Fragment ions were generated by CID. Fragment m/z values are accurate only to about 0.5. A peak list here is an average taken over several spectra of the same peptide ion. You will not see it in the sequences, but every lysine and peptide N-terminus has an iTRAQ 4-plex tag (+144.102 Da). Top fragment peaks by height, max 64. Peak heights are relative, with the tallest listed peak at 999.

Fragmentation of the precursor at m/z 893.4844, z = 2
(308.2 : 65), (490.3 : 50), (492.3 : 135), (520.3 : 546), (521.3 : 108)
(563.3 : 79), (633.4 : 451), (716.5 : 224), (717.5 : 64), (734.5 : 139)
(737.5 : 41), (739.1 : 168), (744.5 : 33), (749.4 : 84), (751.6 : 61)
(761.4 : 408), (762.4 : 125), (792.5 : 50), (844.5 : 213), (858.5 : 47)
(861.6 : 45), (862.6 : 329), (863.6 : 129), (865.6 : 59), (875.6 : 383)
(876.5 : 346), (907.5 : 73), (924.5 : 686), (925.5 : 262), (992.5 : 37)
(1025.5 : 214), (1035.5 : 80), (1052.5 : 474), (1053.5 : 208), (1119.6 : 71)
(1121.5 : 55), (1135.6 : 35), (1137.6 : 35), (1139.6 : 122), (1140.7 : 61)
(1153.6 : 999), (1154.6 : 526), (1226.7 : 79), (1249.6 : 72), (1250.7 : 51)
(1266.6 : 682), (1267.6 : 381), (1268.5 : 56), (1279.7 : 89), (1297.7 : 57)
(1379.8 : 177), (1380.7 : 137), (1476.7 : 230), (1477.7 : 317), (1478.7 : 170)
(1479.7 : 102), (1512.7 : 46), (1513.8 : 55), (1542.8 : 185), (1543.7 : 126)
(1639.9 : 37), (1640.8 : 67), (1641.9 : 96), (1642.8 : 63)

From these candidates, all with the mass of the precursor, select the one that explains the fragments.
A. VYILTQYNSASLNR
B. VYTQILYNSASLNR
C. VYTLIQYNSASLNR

Option: A; peptide: VYILTQYNSASLNR. Matched ions (b and y): 15 for A, 10 for B and 11 for C.

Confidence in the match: confident
Fragment annotation: 1153.6 [y10] | 924.5 [y8] | 1266.6 [y11] | 520.3 [b3] | 1154.6 [y10 iso1] | 1052.5 [y9] | 633.4 [b4] | 761.4 [y7] | 1267.6 [y11 iso1] | 862.6 [b6] | 925.5 [y8 iso1] | 716.5 [b5-H2O] | 1025.5 [b7] | 844.5 [b6-H2O] | 1053.5 [y9 iso1] | 1542.8 [y13] | 1379.8 [y12] | 734.5 [b5] | 1380.7 [y12 iso1] | 492.3 [a3] | 863.6 [b6 iso1] | 1543.7 [y13 iso1] | 762.4 [y7 iso1] | 1139.6 [b8] | 521.3 [b3 iso1] | 1279.7 [b10-H2O] | 1035.5 [y9-NH3] | 1226.7 [b9] | 907.5 [y8-NH3] | 1249.6 [y11-NH3] | 717.5 [b5-H2O iso1] | 1140.7 [b8 iso1] | 1297.7 [b10] | 1121.5 [b8-H2O] | 1250.7 [y11-NH3 iso1] | 1135.6 [y10-H2O] | 744.5 [y7-NH3]